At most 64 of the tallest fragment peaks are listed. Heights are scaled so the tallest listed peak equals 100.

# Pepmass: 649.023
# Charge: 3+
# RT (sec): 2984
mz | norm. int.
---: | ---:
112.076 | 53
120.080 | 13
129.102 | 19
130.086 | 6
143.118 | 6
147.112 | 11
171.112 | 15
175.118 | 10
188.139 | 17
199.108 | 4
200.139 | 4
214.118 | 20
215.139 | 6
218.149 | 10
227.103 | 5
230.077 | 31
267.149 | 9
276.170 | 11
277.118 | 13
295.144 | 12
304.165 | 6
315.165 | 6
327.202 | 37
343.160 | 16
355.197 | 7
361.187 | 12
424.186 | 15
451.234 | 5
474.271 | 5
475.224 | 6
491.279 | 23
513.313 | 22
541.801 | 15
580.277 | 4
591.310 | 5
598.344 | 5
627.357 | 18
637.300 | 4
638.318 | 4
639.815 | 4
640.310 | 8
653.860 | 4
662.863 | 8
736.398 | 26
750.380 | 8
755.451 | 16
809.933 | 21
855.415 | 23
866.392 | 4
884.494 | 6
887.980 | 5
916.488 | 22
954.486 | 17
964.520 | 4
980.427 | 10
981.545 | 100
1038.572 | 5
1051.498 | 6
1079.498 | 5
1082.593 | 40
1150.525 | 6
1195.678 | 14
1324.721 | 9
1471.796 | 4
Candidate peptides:
1. LGK[+27.9949]FFEITPEKNPQLR: 90%
Intensity explained: 68% | Bonds covered: 13 of 15 | Observed mass: 1944.047 Da | Residues the ladder does not order: P13-L15
Fragment assignments:
- 120.08: immonium F
- 143.12: a2
- 171.11: b2
- 175.12: y1
- 199.11: TP internal
- 214.12: GK[+27.9949] internal
- 215.14: IT internal
- 227.10: PE internal
- 267.15: FF-CO internal
- 276.17: K[+27.9949]F-CO internal
- 277.12: FE internal
- 295.14: FF internal
- 304.17: K[+27.9949]F internal
- 327.20: b3
- 355.20: PEK internal
- 361.19: GK[+27.9949]F internal
- 424.19: FFE internal
- 451.23: K[+27.9949]FF internal
- 474.27: b4
- 491.28: y8²⁺
- 513.31: y4
- 541.80: y9²⁺
- 580.28: K[+27.9949]FFE internal
- 598.34: y10²⁺
- 627.36: y5
- 653.86: y11-H2O²⁺
- 662.86: y11²⁺
- 736.40: y12²⁺
- 750.38: b6
- 755.45: y6
- 809.93: y13²⁺
- 884.49: y7
- 887.98: y14²⁺
- 916.49: y15²⁺
- 964.52: b8
- 981.55: y8
- 1082.59: y9
- 1195.68: y10
- 1324.72: y11
- 1471.80: y12

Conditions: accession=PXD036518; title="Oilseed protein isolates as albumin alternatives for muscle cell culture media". The study tests bulk oilseed protein isolates from rapeseed, cottonseed and soybean as cheap replacements for recombinant albumin in serum-free media for bovine muscle stem cells. The isolates were characterized by shotgun proteomics to relate their protein composition to their function in culture. The sample: organism: Glycine max; material: soybean protein isolate; extract: alkaline extraction, acid precipitation, soluble at pH 7.2, ultrafiltration 3 kDa. Enzyme used for proteolysis: trypsin. These are HCD spectra acquired on Orbitrap Exploris 480.